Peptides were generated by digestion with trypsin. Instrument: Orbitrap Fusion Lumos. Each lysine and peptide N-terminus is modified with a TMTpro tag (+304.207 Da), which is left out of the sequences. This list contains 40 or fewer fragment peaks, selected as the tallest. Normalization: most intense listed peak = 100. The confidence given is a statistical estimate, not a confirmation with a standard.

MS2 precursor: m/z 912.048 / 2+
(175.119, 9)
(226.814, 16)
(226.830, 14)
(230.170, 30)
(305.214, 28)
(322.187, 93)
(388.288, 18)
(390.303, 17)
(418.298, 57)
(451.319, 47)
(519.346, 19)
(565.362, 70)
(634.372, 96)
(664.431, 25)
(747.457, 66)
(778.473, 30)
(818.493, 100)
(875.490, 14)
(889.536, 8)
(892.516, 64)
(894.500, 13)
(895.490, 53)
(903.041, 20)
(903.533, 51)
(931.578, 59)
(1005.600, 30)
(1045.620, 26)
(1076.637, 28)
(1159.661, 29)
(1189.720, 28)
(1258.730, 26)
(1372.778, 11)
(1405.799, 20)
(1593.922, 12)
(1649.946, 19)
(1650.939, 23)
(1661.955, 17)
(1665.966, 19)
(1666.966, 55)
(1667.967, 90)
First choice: LTDLAINNVNK 50% or LTDLALNNVNK 50%
Neutral mass: 1822.081 Da
Explained peaks (first sequence): 305.214 [tag ion] | 390.303 [a1] | 418.298 [b1] | 451.319 [y1] | 519.346 [b2] | 565.362 [y2] | 634.372 [b3] | 664.431 [y3] | 747.457 [b4] | 778.473 [y4] | 818.493 [b5] | 875.490 [y5-NH3] | 892.516 [y5] | 903.041 [prec-H2O(2+)] | 903.533 [prec-NH3(2+)] | 931.578 [b6] | 1005.600 [y6] | 1045.620 [b7] | 1076.637 [y7] | 1159.661 [b8] | 1189.720 [y8] | 1258.730 [b9] | 1372.778 [b10] | 1405.799 [y10]